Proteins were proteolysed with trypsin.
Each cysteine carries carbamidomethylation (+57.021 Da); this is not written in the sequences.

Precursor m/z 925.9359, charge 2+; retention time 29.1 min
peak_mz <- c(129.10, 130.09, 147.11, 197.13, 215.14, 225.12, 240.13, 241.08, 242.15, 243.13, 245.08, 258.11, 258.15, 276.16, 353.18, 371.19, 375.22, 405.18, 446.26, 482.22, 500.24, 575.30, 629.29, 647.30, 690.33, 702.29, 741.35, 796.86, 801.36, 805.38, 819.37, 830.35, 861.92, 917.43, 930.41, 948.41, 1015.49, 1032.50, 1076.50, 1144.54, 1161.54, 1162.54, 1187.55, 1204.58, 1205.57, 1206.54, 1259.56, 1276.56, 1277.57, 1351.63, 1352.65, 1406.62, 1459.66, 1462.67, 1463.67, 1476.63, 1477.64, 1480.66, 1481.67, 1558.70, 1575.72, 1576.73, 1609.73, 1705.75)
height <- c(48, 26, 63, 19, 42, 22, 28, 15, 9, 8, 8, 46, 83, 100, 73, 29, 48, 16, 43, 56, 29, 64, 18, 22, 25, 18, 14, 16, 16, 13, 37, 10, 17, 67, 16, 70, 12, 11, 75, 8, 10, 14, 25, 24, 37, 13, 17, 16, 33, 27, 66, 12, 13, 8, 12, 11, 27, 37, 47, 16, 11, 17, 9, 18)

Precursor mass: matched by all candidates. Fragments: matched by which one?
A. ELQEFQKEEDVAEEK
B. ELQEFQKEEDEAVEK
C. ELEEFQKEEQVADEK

Option: B; peptide: ELQEFQKEEDEAVEK. Matching b and y ions: 18 for A, 21 for B and 5 for C.

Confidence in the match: 0.99
Explained peaks: y1-H2O+ = 129.10; y1-NH3+ = 130.09; y1+ = 147.11; a2+ = 215.14; b2-H2O+ = 225.12; internal LQ = 242.15; b2+ = 243.13; internal ED = 245.08; internal QE = 258.11; y2-H2O+ = 258.15; y2+ = 276.16; b3-H2O+ = 353.18; b3+ = 371.19; y3+ = 375.22; internal QEF = 405.18; y4+ = 446.26; b4-H2O+ = 482.22; b4+ = 500.24; y5+ = 575.30; b5-H2O+ = 629.29; b5+ = 647.30; y6+ = 690.33; y7-H2O+ = 801.36; y7+ = 819.37; prec-NH3++ = 917.43; y8-H2O+ = 930.41; y8+ = 948.41; b8-NH3+ = 1015.49; b8+ = 1032.50; y9+ = 1076.50; b9+ = 1161.54; b9+ iso1 = 1162.54; y10-NH3+ = 1187.55; y10+ = 1204.58; b10-NH3+ = 1259.56; b10+ = 1276.56; y11+ = 1351.63; y12-H2O+ = 1462.67; y12-NH3+ = 1463.67; b12+ = 1476.63; y12+ = 1480.66; y12+ iso1 = 1481.67; b13-NH3+ = 1558.70; b13+ = 1575.72; b13+ iso1 = 1576.73